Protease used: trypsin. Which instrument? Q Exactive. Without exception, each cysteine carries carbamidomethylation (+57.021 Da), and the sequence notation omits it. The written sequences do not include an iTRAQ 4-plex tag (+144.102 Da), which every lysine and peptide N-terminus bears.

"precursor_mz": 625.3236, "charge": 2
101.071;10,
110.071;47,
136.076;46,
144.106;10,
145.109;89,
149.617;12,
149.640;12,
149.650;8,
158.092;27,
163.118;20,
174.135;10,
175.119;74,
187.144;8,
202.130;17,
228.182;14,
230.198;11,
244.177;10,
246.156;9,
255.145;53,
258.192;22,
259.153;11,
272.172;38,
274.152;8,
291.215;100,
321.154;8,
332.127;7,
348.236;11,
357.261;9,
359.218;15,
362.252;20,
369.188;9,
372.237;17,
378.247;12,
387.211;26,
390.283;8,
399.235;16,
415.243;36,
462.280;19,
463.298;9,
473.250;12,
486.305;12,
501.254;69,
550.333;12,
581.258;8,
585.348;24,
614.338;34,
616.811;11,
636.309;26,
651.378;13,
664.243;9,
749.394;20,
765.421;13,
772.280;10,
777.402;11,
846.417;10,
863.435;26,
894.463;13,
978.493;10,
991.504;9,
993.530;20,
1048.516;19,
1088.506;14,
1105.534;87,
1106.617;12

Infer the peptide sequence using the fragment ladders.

Precursor neutral mass is 1248.633 Da (m/z 625.3236, charge state 2+).

y-ion series, C-terminus onward, starting at 19.018 (water plus a proton):
y1 175.119: +156.101 = R
y2 272.172: +97.053 = P
y4 473.250: +201.078 = a mass that would fit N + S
y5 636.309: +163.059 = Y
y6 749.394: +113.085 = L/I
y7 863.435: +114.041 = N
y8 991.504: +128.069 = Q
y9 1048.516: +57.012 = G
Interval from the last y ion to the full peptide (MH+): 201.12 = G with the terminal +144.10

b series | from N-terminus | start H+ (1.007):
b1 202.130: +201.123 = G with the terminal +144.10
b2 259.153: +57.023 = G
b3 387.211: +128.058 = Q
b4 501.254: +114.043 = N
b5 614.338: +113.084 = L/I
b6 777.402: +163.064 = Y

Together the steps give GGQNLY(201.078 Da)PR, with each open stretch written as its mass. L stands for leucine or isoleucine, which have the same mass.

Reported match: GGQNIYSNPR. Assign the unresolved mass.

201.078 = SN (calculated 201.075)
The peptide's calculated mass is 1248.633 Da.

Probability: 99%
Annotated peaks:
  101.071 immonium Q
  136.076 immonium Y
  145.109 tag ion
  158.092 y1-NH3
  174.135 a1
  175.119 y1
  202.130 b1
  255.145 y2-NH3
  259.153 b2
  272.172 y2
  359.218 a3
  369.188 y3-NH3
  387.211 b3
  473.250 y4
  501.254 b4
  614.338 b5
  616.811 prec-NH3++
  636.309 y5
  749.394 y6
  777.402 b6
  846.417 b7-H2O
  863.435 y7
  991.504 y8
  1048.516 y9